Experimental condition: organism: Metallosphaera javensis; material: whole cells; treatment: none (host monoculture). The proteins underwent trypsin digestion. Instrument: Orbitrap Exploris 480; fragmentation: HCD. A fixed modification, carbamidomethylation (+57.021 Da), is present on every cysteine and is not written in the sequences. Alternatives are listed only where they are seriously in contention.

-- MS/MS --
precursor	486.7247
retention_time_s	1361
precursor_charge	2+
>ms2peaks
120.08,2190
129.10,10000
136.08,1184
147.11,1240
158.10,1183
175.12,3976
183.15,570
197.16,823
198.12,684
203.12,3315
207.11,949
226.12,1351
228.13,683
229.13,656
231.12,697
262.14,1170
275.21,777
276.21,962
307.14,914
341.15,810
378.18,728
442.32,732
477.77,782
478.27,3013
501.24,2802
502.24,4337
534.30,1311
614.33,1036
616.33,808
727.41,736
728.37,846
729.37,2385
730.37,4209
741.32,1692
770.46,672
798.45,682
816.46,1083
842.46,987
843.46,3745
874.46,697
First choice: FSYGNAEGK (about even)
Fragment matches: 147.11 -> y1; 129.10 -> y1-H2O; 207.11 -> a2; 120.08 -> imm F; 136.08 -> imm Y
Likely co-fragmented peptide: RGEGLTLAR (2+), giving 175.12 -> y1; 614.33 -> b6; 727.41 -> b7; 798.45 -> b8; 816.46 -> y8